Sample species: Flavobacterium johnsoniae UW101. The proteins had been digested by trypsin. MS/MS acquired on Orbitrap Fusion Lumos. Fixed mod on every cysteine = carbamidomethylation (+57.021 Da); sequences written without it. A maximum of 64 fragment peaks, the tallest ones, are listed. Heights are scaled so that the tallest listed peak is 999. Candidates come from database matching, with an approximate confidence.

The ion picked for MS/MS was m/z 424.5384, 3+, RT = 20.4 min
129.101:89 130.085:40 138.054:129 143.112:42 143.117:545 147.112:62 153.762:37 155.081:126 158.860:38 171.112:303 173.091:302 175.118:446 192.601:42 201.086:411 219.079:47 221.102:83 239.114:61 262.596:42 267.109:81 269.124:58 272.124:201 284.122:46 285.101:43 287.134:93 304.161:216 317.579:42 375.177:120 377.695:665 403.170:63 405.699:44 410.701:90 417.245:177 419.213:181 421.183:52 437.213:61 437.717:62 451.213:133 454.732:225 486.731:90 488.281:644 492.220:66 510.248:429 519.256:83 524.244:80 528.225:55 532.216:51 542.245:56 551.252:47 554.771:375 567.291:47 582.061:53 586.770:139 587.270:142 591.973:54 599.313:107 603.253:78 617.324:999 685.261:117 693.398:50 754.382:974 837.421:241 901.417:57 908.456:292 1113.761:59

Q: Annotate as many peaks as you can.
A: {"175.118": "y1 +R", "304.161": "y2 +E", "417.245": "y3 +I", "488.281": "y4 +A", "617.324": "y5 +E", "754.382": "y6 +H", "377.695": "y6^2", "901.417": "y7 +M(ox)", "451.213": "y7^2", "486.731": "y8^2 +A", "551.252": "y9^2 +E", "586.770": "y10^2 +A", "171.112": "b2 +VA", "287.134": "y2-17", "599.313": "y5-18", "837.421": "y7-64", "419.213": "y7-64^2", "908.456": "y8-64", "454.732": "y8-64^2", "519.256": "y9-64^2", "542.245": "y9-18^2", "554.771": "y10-64^2", "143.117": "a2", "173.091": "internal AE-28", "201.086": "internal AE", "219.079": "internal AM(ox)", "239.114": "internal HE-28", "267.109": "internal HE", "272.124": "internal AEA", "285.101": "internal M(ox)H", "587.270": "y10^2 M+1"}

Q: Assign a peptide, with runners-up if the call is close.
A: VAEAM(ox)HEAIER - firm

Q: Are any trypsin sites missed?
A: The peptide contains none.

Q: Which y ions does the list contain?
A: y1, y2, y3, y4, y5, y6, y7, y8, y9 and y10.